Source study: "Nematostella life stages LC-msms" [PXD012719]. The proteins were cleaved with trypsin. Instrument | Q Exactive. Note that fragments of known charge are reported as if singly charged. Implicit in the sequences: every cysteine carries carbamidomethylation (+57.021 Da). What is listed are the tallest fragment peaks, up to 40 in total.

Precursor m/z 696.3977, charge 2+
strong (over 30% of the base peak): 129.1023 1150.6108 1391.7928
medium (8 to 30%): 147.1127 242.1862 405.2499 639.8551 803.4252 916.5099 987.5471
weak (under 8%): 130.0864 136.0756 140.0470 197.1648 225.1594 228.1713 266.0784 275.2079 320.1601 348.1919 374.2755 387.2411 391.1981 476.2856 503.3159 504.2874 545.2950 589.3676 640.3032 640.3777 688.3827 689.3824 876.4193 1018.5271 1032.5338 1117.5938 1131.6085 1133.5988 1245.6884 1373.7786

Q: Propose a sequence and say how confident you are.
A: LKYALNGEEVKK - near certain

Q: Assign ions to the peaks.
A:
147.1127,y1
275.2079,y2
374.2755,y3
503.3159,y4
689.3824,y6
803.4252,y7
916.5099,y8
987.5471,y9
1150.6108,y10
639.8551,y11^2+
242.1862,b2
405.2499,b3
476.2856,b4
589.3676,b5
1018.5271,b9
1117.5938,b10
1245.6884,b11
129.1023,y1-H2O
130.0864,y1-NH3
225.1594,b2-NH3
387.2411,b3-H2O
1391.7928,parent
228.1713,internal VK
348.1919,internal YAL
136.0756,imm Y

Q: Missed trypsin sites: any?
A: Yes: after K2 and K11 (2 in all).

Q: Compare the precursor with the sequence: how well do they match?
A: We calculate m/z 696.3983, so the error is -0.8 ppm.

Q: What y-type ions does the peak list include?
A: y1, y2, y3, y4, y6, y7, y8, y9, y10 and y11.